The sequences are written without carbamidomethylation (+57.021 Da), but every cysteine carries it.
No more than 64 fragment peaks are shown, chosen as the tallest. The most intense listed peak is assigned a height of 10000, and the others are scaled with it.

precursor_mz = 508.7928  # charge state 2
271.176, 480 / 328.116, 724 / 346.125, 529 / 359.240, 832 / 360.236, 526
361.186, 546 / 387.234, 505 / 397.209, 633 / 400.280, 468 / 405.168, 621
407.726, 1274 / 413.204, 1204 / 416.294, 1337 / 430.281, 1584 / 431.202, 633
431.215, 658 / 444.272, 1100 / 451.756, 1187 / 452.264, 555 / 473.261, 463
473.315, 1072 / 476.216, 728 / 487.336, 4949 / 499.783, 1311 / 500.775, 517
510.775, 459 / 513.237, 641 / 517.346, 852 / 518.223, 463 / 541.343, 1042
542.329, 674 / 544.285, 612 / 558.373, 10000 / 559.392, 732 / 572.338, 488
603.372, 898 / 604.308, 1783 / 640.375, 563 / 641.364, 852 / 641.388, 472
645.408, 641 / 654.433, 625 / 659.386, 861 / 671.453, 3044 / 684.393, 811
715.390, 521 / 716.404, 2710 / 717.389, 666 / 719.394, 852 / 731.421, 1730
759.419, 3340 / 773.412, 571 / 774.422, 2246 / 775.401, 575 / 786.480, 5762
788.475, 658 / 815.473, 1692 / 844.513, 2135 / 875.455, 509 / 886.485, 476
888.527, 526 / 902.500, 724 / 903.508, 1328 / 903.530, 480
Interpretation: ETDLAALRK
Match probability: 99%
Other candidates: -
Elemental formula: C43H77N13O15
Calculated monoisotopic mass: 1015.5662 Da
Precursor mass error: +4.8 ppm
Explained intensity: 39%
Backbone bonds with an ion: 6 of 8
Neutral mass: 1015.571 Da
Stretches of unproven order: L7-K9
Fragment assignments: y3 416.294, y4 487.336, y5 558.373, y6 671.453, y7 786.480, y8^2 444.272, b3 346.125, y5-17 541.343, y5-17^2 271.176, y6-17 654.433, b3-18 328.116, prec-18^2 499.783

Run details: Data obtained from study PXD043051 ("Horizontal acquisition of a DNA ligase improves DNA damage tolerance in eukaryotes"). Sample organism: Adineta vaga. Protease: trypsin. Instrument | timsTOF Pro.